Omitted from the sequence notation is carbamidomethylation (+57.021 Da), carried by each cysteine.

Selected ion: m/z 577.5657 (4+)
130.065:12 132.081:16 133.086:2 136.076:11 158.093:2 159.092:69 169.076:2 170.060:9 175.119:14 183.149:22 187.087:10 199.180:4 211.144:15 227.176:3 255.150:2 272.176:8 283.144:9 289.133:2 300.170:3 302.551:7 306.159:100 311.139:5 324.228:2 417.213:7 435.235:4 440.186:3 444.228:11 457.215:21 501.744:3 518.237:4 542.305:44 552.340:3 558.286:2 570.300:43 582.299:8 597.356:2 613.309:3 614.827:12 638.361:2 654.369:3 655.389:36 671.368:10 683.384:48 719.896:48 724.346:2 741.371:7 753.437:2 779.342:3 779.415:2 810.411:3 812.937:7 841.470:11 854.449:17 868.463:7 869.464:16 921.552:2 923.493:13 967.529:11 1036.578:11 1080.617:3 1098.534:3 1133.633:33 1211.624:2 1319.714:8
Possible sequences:
* REGNLIWPLLLDNVRPDMR - 99%
Monoisotopic mass: 2306.2318 Da | Precursor error: +0.8 ppm | Intensity explained: 71% | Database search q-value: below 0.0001 | Taxon: Cajanus cajan | Observed mass: 2306.234 Da
Marked peaks: 306.159 y(2), 159.092 Imm-W, 683.384 b(6), 719.896 y(12)++, 542.305 a(5), 570.300 b(5), 655.389 a(6), 183.149 int. PL-CO, 457.215 b(4), 869.464 b(7), 211.144 int. PL, 175.119 y(1), 614.827 y(10)++, 841.470 a(7), 444.228 y(7)++, 671.368 y(11)++, 272.176 int. IW-CO, 812.937 y(13)++, 199.180 int. LI-CO, 435.235 b(7)++, 518.237 y(4), 552.340 int. PLLLD, 1098.534 y(9)-NH3, 227.176 int. LI, 440.186 b(4)-NH3, 300.170 int. IW, 501.744 y(8)++, 289.133 y(2)-NH3, 158.093 y(1)-NH3, 558.286 y(9)++, 1211.624 y(10)-NH3, 324.228 int. PLL

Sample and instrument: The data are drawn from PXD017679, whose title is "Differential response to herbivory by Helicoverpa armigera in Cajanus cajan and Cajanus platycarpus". Taxonomy: Cajanus cajan. Leaf protein extraction, FASP digestion with trypsin, C18 stage-tip cleanup, LC-MS/MS on Q Exactive HF. Sample conditions: material: leaf. Digestion: trypsin. MS used: Q Exactive HF.